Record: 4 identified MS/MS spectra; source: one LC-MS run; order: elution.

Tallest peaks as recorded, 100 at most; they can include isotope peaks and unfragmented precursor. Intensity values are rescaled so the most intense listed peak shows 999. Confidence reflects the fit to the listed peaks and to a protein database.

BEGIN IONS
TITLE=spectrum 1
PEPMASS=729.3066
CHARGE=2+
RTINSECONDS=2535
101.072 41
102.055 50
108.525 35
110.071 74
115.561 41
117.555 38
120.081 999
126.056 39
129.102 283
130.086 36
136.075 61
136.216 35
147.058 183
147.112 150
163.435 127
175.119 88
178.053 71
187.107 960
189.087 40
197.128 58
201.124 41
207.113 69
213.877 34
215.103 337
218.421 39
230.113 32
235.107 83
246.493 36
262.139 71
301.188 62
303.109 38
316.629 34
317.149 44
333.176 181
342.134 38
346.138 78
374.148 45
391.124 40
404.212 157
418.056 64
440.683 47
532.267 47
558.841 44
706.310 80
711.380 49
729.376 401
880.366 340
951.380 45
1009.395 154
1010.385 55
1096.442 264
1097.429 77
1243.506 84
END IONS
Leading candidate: DVFSEC[+71.0371]C[+71.0371]QAADK
Match confidence: 90%
Matched peaks: 120.081 is imm F; 187.107 is a2; 880.366 is y7; 215.103 is b2; 129.102 is y1-H2O; 1096.442 is y9; 333.176 is y3; 404.212 is y4; 1009.395 is y8; 147.112 is y1; 1243.506 is y10; 235.107 is int FS; 706.310 is y6; 262.139 is y2; 207.113 is int FS-CO; 102.055 is imm E; 440.683 is y7 2+; 532.267 is y5; 374.148 is int C[+71.0371]QA; 101.072 is imm Q; 391.124 is int SEC[+71.0371]; 303.109 is int C[+71.0371]Q; 130.086 is y1-NH3

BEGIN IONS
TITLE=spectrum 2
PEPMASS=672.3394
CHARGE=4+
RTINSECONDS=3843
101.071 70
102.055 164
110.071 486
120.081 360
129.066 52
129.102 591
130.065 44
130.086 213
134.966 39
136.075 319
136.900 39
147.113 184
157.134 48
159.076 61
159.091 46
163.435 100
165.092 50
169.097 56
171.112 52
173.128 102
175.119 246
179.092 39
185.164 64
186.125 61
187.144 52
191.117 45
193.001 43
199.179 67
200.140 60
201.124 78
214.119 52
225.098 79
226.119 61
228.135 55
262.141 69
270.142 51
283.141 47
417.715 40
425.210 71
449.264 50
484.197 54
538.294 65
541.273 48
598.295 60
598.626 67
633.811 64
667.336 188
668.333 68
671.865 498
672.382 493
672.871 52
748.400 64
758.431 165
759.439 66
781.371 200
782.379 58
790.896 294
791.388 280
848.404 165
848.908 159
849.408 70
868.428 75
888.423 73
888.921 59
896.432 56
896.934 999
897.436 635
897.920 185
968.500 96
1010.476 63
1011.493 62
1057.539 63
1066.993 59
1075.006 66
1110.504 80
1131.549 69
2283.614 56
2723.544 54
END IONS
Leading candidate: HSTVLENLPDKADRDQYELLC[+71.0371]R
Match confidence: 90%
Matched peaks: 896.934 is y14 2+; 897.436 is y14 2+ M+1; 110.071 is imm H; 136.075 is imm Y; 790.896 is y12 2+; 175.119 is y1; 781.371 is b7; 667.336 is b6; 848.404 is y13 2+; 102.055 is imm E; 848.908 is y13 2+ M+1; 173.128 is int TV-CO; 1110.504 is y8; 225.098 is b2; 201.124 is int TV; 888.423 is y14-NH3 2+; 425.210 is b4; 849.408 is y13 2+ M+2; 101.071 is imm Q; 1131.549 is y18 2+; 598.626 is y14 3+ M+1; 1075.006 is y17 2+; 538.294 is b5; 633.811 is y9 2+; 1010.476 is y16 2+; 598.295 is y14 3+; 200.140 is int KA; 888.921 is y14-NH3 2+ M+1; 782.379 is b7 M+1

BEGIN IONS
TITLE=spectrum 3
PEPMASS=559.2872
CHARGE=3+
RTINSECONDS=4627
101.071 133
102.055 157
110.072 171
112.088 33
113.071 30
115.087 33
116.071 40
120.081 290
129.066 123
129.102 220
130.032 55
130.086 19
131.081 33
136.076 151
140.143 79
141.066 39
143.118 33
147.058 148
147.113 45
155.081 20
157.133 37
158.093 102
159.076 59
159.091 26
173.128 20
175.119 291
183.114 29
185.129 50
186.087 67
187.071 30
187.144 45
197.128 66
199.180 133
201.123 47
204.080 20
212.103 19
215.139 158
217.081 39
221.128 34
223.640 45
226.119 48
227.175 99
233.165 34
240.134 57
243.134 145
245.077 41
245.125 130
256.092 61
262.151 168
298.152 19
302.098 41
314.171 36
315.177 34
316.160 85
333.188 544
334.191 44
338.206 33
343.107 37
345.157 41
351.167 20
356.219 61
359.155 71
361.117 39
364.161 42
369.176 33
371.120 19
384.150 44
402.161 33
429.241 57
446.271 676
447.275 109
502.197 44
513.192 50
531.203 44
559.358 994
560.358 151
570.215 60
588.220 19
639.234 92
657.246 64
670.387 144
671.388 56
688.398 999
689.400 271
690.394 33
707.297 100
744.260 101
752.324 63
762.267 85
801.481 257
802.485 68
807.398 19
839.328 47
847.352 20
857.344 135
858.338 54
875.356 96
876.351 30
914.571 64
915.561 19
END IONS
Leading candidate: GAGTDEGC[+71.0371]LIEILASR
Match confidence: 90%
Matched peaks: 688.398 is y6; 446.271 is y4; 333.188 is y3; 175.119 is y1; 689.400 is y6 M+1; 801.481 is y7; 262.151 is y2; 215.139 is int IE-CO; 102.055 is imm E; 243.134 is int IE; 670.387 is y6-H2O; 857.344 is b9-H2O; 101.071 is a2; 199.180 is int LI-CO; 245.125 is y2-NH3; 129.066 is b2; 447.275 is y4 M+1; 158.093 is a3; 744.260 is b8-H2O; 227.175 is int LI; 875.356 is b9; 316.160 is y3-NH3; 762.267 is b8; 802.485 is y7 M+1; 186.087 is b3; 914.571 is y8; 356.219 is int LIE; 570.215 is b7-H2O; 159.076 is int GT; 429.241 is y4-NH3; 671.388 is y6-H2O M+1; 185.129 is int LA; 513.192 is b6-H2O; 223.640 is y4 2+; 334.191 is y3 M+1; 531.203 is b6; 384.150 is b5-H2O; 345.157 is int GC[+71.0371]L; 245.077 is int DE; 302.098 is int DEG; 361.117 is int EGC[+71.0371]; 217.081 is int TD; 141.066 is int GT-H2O; 157.133 is int LA-CO; 343.107 is int EGC[+71.0371]-H2O; 315.177 is y3-H2O; 131.081 is int GT-CO; 112.088 is imm R-NH3; 402.161 is b5; 338.206 is int LIE-H2O; 187.071 is int EG; 588.220 is b7

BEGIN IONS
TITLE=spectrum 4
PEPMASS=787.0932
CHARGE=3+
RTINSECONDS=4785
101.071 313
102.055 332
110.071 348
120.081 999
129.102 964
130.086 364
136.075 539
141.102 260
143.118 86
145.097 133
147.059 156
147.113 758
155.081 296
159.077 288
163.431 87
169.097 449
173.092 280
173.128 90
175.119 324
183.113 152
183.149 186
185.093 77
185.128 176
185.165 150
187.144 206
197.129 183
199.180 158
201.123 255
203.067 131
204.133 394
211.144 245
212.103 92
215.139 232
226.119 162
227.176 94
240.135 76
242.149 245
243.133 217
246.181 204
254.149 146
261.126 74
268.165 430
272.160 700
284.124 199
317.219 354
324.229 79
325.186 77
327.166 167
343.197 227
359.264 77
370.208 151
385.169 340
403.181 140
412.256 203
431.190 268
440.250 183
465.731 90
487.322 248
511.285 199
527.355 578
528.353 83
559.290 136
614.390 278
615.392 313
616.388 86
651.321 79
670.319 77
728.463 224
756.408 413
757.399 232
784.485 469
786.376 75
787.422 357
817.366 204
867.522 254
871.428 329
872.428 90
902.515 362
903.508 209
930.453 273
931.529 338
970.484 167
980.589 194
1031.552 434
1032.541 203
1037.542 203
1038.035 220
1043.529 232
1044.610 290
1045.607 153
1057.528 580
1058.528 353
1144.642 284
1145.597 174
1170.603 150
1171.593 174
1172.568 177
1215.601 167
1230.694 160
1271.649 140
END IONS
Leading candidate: ATLPAFDKEELLEC[+71.0371]IQQLVK
Match confidence: 90%
Matched peaks: 120.081 is imm F; 129.102 is y1-H2O; 147.113 is y1; 1057.528 is b18 2+; 1031.552 is y8; 268.165 is b3-H2O; 130.086 is y1-NH3; 902.515 is y7; 102.055 is imm E; 101.071 is imm Q; 615.392 is y5; 155.081 is b2-H2O; 1144.642 is y9; 173.092 is b2; 431.190 is int PAFD; 487.322 is y4; 728.463 is y6; 1038.035 is y17 2+ M+1; 246.181 is y2; 1037.542 is y17 2+; 370.208 is int IQQ; 559.290 is int PAFDK; 145.097 is a2; 359.264 is y3

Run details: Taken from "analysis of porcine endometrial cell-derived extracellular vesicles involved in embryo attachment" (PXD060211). This one is from Sus scrofa domesticus. Recorded for this sample: strain: primary endometrial cells; material: extracellular vesicles from cell culture medium; medium: DMEM without fetal bovine serum. The protease here was trypsin. Measured on Q Exactive.